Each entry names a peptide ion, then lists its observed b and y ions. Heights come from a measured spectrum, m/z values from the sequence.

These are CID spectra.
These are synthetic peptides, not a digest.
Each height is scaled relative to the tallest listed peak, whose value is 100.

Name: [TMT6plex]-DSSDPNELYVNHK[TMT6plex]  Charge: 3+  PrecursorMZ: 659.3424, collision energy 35
257.1710 : 11.11 <y2++>; 314.1924 : 5.55 <y3++>; 345.1971 : 3.70 <b1+>; 363.7266 : 9.26 <y4++>; 376.2757 : 64.79 <y1+>;
432.2292 : 5.55 <b2+>; 445.2583 : 12.96 <y5++>; 501.8003 : 9.26 <y6++>; 513.3347 : 27.78 <y2+>; 519.2612 : 3.70 <b3+>;
566.3217 : 1.85 <y7++>; 623.3431 : 14.82 <y8++>; 627.3776 : 53.71 <y3+>; 634.2881 : 100.00 <b4+>; 671.8694 : 61.13 <y9++>;
726.4460 : 18.52 <y4+>; 729.3829 : 7.41 <y10++>; 731.3409 : 5.55 <b5+>; 772.8990 : 7.41 <y11++>; 800.8757 : 14.82 <b12++>;
816.4150 : 9.26 <y12++>; 845.3839 : 9.26 <b6+>; 889.5093 : 18.52 <y5+>; 974.4265 : 24.07 <b7+>; 1002.5934 : 35.18 <y6+>;
1087.5105 : 14.82 <b8+>; 1250.5739 : 3.70 <b9+>; 1349.6422 : 3.70 <b10+>

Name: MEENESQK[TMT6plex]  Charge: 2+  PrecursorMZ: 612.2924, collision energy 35
261.0904 : 15.00 <b2+>; 376.2757 : 81.98 <y1+>; 390.1329 : 13.00 <b3+>; 417.7296 : 2.00 <y5++>; 482.2509 : 22.00 <y6++>;
504.3343 : 58.01 <y2+>; 546.7722 : 7.00 <y7++>; 591.3663 : 100.00 <y3+>; 633.2184 : 33.01 <b5+>; 720.2505 : 35.01 <b6+>;
834.4518 : 32.01 <y5+>; 848.3091 : 17.00 <b7+>; 963.4944 : 18.01 <y6+>

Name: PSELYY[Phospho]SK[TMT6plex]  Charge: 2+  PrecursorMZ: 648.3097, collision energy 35
185.0921 : 2.00 <b2+>; 314.1347 : 21.00 <b3+>; 376.2757 : 18.99 <y1+>; 427.2187 : 25.00 <b4+>; 435.2040 : 22.00 <y4++>;
463.3078 : 43.99 <y2+>; 491.7460 : 11.00 <y5++>; 556.2673 : 5.00 <y6++>; 590.2820 : 22.00 <b5+>; 599.7834 : 18.99 <y7++>;
706.3374 : 77.98 <y3+>; 833.3117 : 17.00 <b6+>; 869.4008 : 100.00 <y4+>; 920.3438 : 4.00 <b7+>; 982.4848 : 37.01 <y5+>;
1111.5275 : 1.00 <y6+>; 1198.5594 : 2.00 <y7+>

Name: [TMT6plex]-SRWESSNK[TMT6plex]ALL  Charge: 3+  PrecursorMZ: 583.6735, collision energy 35
237.1553 : 3.57 <b2++>; 245.1860 : 3.57 <y2+>; 317.2022 : 1.79 <b1+>; 330.1950 : 5.36 <b3++>; 394.7163 : 21.43 <b4++>;
438.2323 : 5.36 <b5++>; 473.3033 : 14.29 <b2+>; 481.7483 : 5.36 <b6++>; 538.7698 : 5.36 <b7++>; 545.8189 : 100.00 <y8++>;
638.8586 : 1.79 <y9++>; 673.4810 : 8.93 <y4+>; 716.9091 : 8.93 <y10++>; 717.3987 : 16.07 <b8++>; 752.9172 : 42.85 <b9++>;
787.5239 : 23.21 <y5+>; 788.4252 : 17.85 <b4+>; 809.4593 : 8.93 <b10++>; 874.5559 : 5.36 <y6+>; 875.4573 : 1.79 <b5+>;
961.5880 : 10.71 <y7+>; 962.4893 : 7.14 <b6+>

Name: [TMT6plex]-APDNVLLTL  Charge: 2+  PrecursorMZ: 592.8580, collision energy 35
233.1496 : 38.11 <y2+>; 346.2336 : 9.53 <y3+>; 459.3177 : 9.53 <y4+>; 513.2870 : 9.53 <b3+>; 726.3984 : 23.81 <b5+>;
839.4824 : 47.62 <b6+>; 952.5665 : 100.00 <b7+>

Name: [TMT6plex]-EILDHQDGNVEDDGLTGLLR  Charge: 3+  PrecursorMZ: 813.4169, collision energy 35
288.2030 : 4.00 <y2+>; 359.2128 : 8.00 <b1+>; 419.2370 : 15.00 <b5++>; 458.3085 : 11.00 <y4+>; 472.2969 : 10.00 <b2+>;
480.2614 : 2.00 <y9++>; 483.2663 : 36.01 <b6++>; 540.7798 : 35.01 <b7++>; 559.3562 : 20.00 <y5+>; 569.2905 : 15.00 <b8++>;
585.3809 : 13.00 <b3+>; 594.3170 : 4.00 <y11++>; 626.3120 : 100.00 <b9++>; 651.3384 : 4.00 <y12++>; 672.4403 : 5.00 <y6+>;
675.8462 : 87.01 <b10++>; 679.8492 : 2.00 <y13++>; 700.4079 : 66.99 <b4+>; 729.4617 : 48.00 <y7+>; 737.3626 : 4.00 <y14++>;
740.3675 : 42.99 <b11++>; 797.8810 : 26.00 <b12++>; 801.3919 : 29.00 <y15++>; 837.4668 : 34.01 <b5+>; 844.4887 : 29.00 <y8+>;
855.3944 : 34.01 <b13++>; 869.9214 : 14.00 <y16++>; 883.9052 : 17.00 <b14++>; 927.4348 : 7.00 <y17++>; 940.4472 : 14.00 <b15++>;
959.5156 : 37.99 <y9+>; 965.5254 : 6.00 <b6+>; 983.9769 : 3.00 <y18++>; 990.9710 : 5.00 <b16++>; 1019.4818 : 6.00 <b17++>;
1040.5189 : 3.00 <y19++>; 1076.0238 : 5.00 <b18++>; 1080.5522 : 5.00 <b7+>; 1088.5582 : 66.99 <y10+>; 1132.5658 : 6.00 <b19++>;
1137.5737 : 2.00 <b8+>; 1187.6266 : 20.00 <y11+>; 1301.6696 : 7.00 <y12+>; 1358.6910 : 16.00 <y13+>; 1473.7180 : 15.00 <y14+>;
1601.7766 : 1.00 <y15+>

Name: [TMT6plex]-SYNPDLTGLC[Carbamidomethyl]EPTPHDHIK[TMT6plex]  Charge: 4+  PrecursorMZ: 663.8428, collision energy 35
247.8201 : 1.00 <y4+++>; 313.7130 : 1.00 <y3++>; 325.8573 : 1.00 <y6+++>; 376.2757 : 5.00 <y1+>; 480.2656 : 2.00 <b2+>;
488.2823 : 15.00 <y6++>; 489.3598 : 8.00 <y2+>; 544.9504 : 15.00 <y12+++>; 578.6329 : 30.00 <y13+++>; 587.3325 : 60.01 <y8++>;
594.3085 : 12.00 <b3+>; 616.3276 : 7.00 <y14+++>; 626.4187 : 3.00 <y3+>; 651.8538 : 17.00 <y9++>; 654.6699 : 33.01 <y15+++>;
687.0209 : 3.00 <y16+++>; 731.8691 : 100.00 <y10++>; 741.4457 : 1.00 <y4+>; 759.6984 : 2.00 <b18+++>; 779.3896 : 1.00 <y18+++>;
788.4112 : 18.99 <y11++>; 806.3882 : 16.00 <b5+>; 816.9219 : 52.00 <y12++>; 867.4457 : 26.00 <y13++>; 919.4723 : 12.00 <b6+>;
923.9878 : 6.00 <y14++>; 1020.5200 : 8.00 <b7+>; 1077.5414 : 11.00 <b8+>; 1168.5808 : 2.00 <y18++>; 1190.6255 : 4.00 <b9+>